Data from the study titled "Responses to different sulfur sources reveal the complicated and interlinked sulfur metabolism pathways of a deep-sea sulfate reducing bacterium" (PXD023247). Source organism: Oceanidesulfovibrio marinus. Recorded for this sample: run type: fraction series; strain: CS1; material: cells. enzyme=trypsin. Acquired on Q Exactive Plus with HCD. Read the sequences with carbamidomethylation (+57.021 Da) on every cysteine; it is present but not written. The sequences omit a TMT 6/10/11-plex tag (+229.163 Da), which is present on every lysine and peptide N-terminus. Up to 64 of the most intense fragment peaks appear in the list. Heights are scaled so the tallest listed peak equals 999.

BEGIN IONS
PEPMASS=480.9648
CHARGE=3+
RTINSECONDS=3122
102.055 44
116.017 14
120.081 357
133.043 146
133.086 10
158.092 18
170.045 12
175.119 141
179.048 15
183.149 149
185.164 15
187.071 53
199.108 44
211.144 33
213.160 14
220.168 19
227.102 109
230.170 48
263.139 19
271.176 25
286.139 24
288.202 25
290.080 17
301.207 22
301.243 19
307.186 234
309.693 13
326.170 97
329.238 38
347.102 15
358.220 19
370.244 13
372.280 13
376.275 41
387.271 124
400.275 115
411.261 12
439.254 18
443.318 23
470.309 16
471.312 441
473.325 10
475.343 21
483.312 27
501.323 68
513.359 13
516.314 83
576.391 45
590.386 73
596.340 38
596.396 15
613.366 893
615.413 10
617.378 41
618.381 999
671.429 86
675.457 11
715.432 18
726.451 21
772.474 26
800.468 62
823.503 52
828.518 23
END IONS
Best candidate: VAAFPIPEVIR (confidence 0.99)
Species: Oceanidesulfovibrio marinus
Measured neutral mass: 1439.873 Da
Specificity: one end was not made by the enzyme
Residues the ladder does not order: none
Peaks accounted for: 175.119 y1+ | 288.202 y2+ | 387.271 y3+ | 516.314 y4+ | 613.366 y5+ | 307.186 y5++ | 726.451 y6+ | 823.503 y7+ | 329.238 b1+ | 400.275 b2+ | 471.312 b3+ | 618.381 b4+ | 715.432 b5+ | 828.518 b6+ | 158.092 y1-NH3+ | 271.176 y2-NH3+ | 370.244 y3-NH3+ | 596.340 y5-NH3+ | 301.243 a1+ | 372.280 a2+ | 443.318 a3+ | 590.386 a4+ | 183.149 int PI-CO | 185.164 int VI-CO | 199.108 int PE-CO | 211.144 int PI | 213.160 int VI | 227.102 int PE | 326.170 int PEV | 439.254 int IPEV | 102.055 immonium E | 120.081 immonium F | 230.170 whole tag